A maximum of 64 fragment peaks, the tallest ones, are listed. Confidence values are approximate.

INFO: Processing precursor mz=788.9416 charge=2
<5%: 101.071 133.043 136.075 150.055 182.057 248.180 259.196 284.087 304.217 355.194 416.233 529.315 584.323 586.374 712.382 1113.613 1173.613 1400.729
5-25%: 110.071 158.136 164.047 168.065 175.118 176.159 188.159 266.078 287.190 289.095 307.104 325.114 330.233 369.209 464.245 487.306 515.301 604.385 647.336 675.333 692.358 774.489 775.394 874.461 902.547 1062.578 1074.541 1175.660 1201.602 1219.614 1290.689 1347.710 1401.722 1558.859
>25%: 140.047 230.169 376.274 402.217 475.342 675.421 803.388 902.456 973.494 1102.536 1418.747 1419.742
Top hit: [+229.1629]-GDIC[+57.0215]QVAEVK[+229.1629], probability 99%
Modifications: a TMT 6/10/11-plex tag on the N-terminus, carbamidomethylation on C4 and a TMT 6/10/11-plex tag on K10
Molecular formula: C62[13C]8H119N15[15N]2O21S
Monoisotopic mass: 1575.8696 Da
Error: -0.6 ppm
Intensity explained: 66%
Taxon: Nematostella vectensis
Fragment assignments:
- imm Q, 101.071
- imm C(cam), 133.043
- whole tag, 230.169
- a1, 259.196
- b1, 287.190
- int(C[+57.0215]Q), 289.095
- y1, 376.274
- b2, 402.217
- y2, 475.342
- a3, 487.306
- b3, 515.301
- y3-H2O, 586.374
- y3, 604.385
- a4, 647.336
- b4, 675.333
- y4, 675.421
- y5, 774.489
- a5, 775.394
- b5, 803.388
- a6, 874.461
- b6, 902.456
- y6, 902.547
- b7, 973.494
- y7, 1062.578
- a8, 1074.541
- b8, 1102.536
- a9, 1173.613
- y8, 1175.660
- b9, 1201.602
- y9, 1290.689

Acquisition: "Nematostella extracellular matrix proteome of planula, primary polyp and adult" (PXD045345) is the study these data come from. Taxon: Nematostella vectensis. Sample details: material: decellularized mesoglea (extracellular matrix). Digestion: trypsin. Instrument = Q Exactive.